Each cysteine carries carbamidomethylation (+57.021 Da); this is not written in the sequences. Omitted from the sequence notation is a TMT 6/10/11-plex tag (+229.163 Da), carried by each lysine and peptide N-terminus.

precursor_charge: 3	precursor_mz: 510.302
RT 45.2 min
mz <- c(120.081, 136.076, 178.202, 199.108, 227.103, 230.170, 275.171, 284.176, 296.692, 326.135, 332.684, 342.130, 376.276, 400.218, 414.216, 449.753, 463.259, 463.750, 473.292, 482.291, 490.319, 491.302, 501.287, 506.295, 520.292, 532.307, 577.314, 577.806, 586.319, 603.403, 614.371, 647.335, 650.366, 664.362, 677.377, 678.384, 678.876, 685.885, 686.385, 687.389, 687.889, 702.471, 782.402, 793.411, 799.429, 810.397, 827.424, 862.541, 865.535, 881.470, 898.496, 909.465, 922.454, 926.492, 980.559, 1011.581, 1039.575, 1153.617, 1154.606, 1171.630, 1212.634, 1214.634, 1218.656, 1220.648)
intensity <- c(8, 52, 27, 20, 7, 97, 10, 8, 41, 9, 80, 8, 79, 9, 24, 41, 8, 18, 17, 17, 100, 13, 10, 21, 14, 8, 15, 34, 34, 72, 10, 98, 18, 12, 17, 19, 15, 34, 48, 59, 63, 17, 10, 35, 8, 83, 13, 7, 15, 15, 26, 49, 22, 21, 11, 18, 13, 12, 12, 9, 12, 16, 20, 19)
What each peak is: 376.276 -> y1 +K, 490.319 -> y2 +N, 603.403 -> y3 +I, 702.471 -> y4 +V, 865.535 -> y5 +Y, 980.559 -> y6 +D, 275.171 -> b2^2 +YR, 664.362 -> b3 +D, 332.684 -> b3^2, 827.424 -> b4 +Y, 414.216 -> b4^2, 926.492 -> b5 +V, 463.750 -> b5^2, 1039.575 -> b6 +I, 520.292 -> b6^2, 1153.617 -> b7 +N, 577.314 -> b7^2, 473.292 -> y2-NH3, 532.307 -> b2-NH3, 647.335 -> b3-NH3, 810.397 -> b4-NH3, 909.465 -> b5-NH3, 799.429 -> a4, 898.496 -> a5, 1011.581 -> a6, 136.076 -> immonium Y, 230.170 -> whole tag
Possible sequences:
1. YRDYVINK (0.99)
PTMs: only the fixed ones
Molecular formula: C65[13C]8H115N15[15N]2O18
Explained intensity: 56%
Cleavages seen: 6 of 7
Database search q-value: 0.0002
Protein match: Plasma kallikrein (Klkb1, P26262)
Position in protein: 552-559
Taxon: Mus musculus
Order not shown by the fragments: Y1-R2

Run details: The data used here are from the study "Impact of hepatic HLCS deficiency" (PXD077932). Species sampled: Mus musculus. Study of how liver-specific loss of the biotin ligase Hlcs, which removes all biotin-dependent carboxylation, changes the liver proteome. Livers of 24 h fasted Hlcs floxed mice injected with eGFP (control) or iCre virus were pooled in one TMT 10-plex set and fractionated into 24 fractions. Sample conditions: run type: fraction series; material: liver; genotype: Hlcs floxed; time: 24 h fasted; tmt mix: eGFP-injected control and iCre-injected Hlcs liver knockout; fraction: 7. Peptides were generated by digestion with trypsin. How were the spectra acquired? On Orbitrap Fusion Lumos, using HCD.